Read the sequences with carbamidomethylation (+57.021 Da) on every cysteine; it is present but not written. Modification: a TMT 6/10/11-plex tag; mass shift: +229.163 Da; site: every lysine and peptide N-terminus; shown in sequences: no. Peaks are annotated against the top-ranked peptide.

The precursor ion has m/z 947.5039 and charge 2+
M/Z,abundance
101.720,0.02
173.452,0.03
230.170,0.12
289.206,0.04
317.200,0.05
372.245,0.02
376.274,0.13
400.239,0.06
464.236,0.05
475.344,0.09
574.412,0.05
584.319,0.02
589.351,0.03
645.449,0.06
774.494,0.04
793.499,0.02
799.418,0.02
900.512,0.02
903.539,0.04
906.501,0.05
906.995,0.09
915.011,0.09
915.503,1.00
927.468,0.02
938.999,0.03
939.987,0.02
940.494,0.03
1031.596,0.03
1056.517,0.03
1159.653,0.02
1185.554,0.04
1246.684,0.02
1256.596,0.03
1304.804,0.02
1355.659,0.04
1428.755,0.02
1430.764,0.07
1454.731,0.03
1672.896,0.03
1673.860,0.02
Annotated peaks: 376.274 -> y1; 475.344 -> y2; 574.412 -> y3; 645.449 -> y4; 774.494 -> y5; 903.539 -> y6; 1031.596 -> y7; 1159.653 -> y8; 1246.684 -> y9; 1430.764 -> y11; 317.200 -> b1; 464.236 -> b2; 400.239 -> b2-CH4SO; 799.418 -> b6-CH4SO; 927.468 -> b7-CH4SO; 1056.517 -> b8-CH4SO; 1185.554 -> b9-CH4SO; 1256.596 -> b10-CH4SO; 1355.659 -> b11-CH4SO; 1454.731 -> b12-CH4SO; 289.206 -> a1; 915.503 -> parent-CH4SO^2; 938.999 -> parent-NH3^2; 230.170 -> cleaved tag
Candidates: {"SM[Oxidation]PSSQQEEAVVK": "high"}
Modified residues: oxidation on M2
Elemental formula: C74[13C]8H138N18[15N]2O28S
Precursor error: +0.7 ppm
Intensity explained: 80%
Observed mass: 1892.993 Da
Residues the ladder does not order: P3-S4

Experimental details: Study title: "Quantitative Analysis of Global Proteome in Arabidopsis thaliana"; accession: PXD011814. The biological material was derived from Arabidopsis thaliana. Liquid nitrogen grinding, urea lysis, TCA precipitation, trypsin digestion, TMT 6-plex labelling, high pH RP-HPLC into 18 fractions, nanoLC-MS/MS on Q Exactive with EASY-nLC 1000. Sample details: material: seedling. Protease used: trypsin. Fragmentation was carried out by HCD, with Q Exactive as the instrument.